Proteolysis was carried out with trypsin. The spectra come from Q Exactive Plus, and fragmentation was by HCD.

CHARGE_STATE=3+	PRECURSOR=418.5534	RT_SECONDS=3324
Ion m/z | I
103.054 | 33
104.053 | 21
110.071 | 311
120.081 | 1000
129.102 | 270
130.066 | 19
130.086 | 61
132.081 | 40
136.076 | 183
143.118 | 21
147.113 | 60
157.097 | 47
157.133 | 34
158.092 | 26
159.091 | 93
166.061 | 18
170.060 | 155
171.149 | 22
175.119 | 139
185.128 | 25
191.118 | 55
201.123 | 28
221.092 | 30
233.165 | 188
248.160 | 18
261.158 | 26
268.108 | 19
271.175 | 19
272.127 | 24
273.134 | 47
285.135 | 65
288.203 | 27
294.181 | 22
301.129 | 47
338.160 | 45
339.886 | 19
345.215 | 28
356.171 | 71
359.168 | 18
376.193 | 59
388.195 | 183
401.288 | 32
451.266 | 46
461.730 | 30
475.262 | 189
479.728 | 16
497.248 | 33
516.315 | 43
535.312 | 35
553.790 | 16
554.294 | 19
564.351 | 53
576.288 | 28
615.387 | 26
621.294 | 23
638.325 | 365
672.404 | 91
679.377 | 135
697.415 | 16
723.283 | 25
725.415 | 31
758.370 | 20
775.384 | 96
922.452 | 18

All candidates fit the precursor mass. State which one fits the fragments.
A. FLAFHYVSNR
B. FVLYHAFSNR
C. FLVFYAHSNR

Selected: A, FLAFHYVSNR. b and y ions matched in the spectrum: 11 for A, 3 for B and 5 for C.

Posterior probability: 99%
Peak annotations: 175.119 (y1) | 376.193 (y3) | 475.262 (y4) | 638.325 (y5) | 775.384 (y6) | 388.195 (y6++) | 922.452 (y7) | 461.730 (y7++) | 497.248 (y8++) | 553.790 (y9++) | 261.158 (b2) | 158.092 (y1-NH3) | 359.168 (y3-NH3) | 621.294 (y5-NH3) | 233.165 (a2) | 157.133 (LA-CO internal) | 185.128 (LA internal) | 273.134 (HY-CO internal) | 285.135 (FH internal) | 301.129 (HY internal) | 356.171 (AFH internal) | 110.071 (Imm-H) | 120.081 (Imm-F) | 136.076 (Imm-Y) | 554.294 (y9++ M+1)